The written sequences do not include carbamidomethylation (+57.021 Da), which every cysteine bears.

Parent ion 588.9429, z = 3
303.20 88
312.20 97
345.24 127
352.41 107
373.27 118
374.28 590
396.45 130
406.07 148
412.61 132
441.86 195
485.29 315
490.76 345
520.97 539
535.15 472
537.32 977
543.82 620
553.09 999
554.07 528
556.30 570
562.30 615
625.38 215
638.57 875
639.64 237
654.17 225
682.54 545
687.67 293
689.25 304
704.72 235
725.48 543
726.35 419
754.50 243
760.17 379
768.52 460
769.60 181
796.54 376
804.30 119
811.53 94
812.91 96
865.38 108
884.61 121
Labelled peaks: y3 303.20; y4 374.28; y5 537.32; y6 638.57; y7 725.48; y8 796.54; y14(2+) 768.52; b5 625.38; b7(2+) 441.86; b8(2+) 485.29; b9(2+) 520.97; y6 iso1 639.64
Suggested sequence: TQEHEKESASTYAAGR
Probability correct: 0.99
Mods: none | Calculated mass: 1763.8075 Da | Matched intensity: 39% | Bonds covered: 9 of 15 | Measured neutral mass: 1763.807 Da

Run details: Sample origin: Arabidopsis thaliana. Proteolysis was carried out with trypsin. The peptides were measured on LTQ Orbitrap Velos. Fragment m/z values are accurate only to about 0.5.